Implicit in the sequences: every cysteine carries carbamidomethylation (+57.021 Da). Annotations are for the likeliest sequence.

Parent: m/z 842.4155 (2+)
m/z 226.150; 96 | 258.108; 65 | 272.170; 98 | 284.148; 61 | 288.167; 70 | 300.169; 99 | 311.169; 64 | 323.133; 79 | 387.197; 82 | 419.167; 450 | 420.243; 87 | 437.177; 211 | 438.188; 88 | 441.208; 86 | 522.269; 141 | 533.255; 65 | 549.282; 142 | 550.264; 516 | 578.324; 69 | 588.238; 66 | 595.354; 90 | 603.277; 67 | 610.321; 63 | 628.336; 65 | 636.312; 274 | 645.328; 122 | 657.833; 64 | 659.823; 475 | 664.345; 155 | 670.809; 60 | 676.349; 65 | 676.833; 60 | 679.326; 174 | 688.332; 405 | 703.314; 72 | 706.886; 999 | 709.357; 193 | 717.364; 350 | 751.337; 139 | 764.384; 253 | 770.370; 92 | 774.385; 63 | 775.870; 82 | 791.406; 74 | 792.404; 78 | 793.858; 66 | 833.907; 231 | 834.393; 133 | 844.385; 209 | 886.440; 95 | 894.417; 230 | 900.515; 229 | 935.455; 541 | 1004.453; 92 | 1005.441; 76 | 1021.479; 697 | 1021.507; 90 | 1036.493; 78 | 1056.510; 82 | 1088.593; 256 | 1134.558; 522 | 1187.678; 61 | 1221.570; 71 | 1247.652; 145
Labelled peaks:
1021.479  y9
1134.558  y10
550.264  b4
419.167  b3-18
717.364  y12^2
636.312  y6
764.384  y7
833.907  prec-17^2
437.177  b3
1247.652  y11
549.282  y5
522.269  a4
645.328  b5-18
1004.453  y9-17
420.243  y4
791.406  b6
774.385  b6-17
Proposed peptide: YSWLLQEQSETATK [very strong, 99%]
Modifications: none; Theoretical neutral mass: 1682.8152 Da; Mass error: +0.8 ppm; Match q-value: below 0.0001; Source protein: Interferon-induced GTP-binding protein Mx2 (MX2, P20592); Protein positions: 675-688

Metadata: Sample: Homo sapiens. Conditions of this sample: material: esophagogastric junction tissue. Digestion protease: trypsin. Spectrometer: autoflex.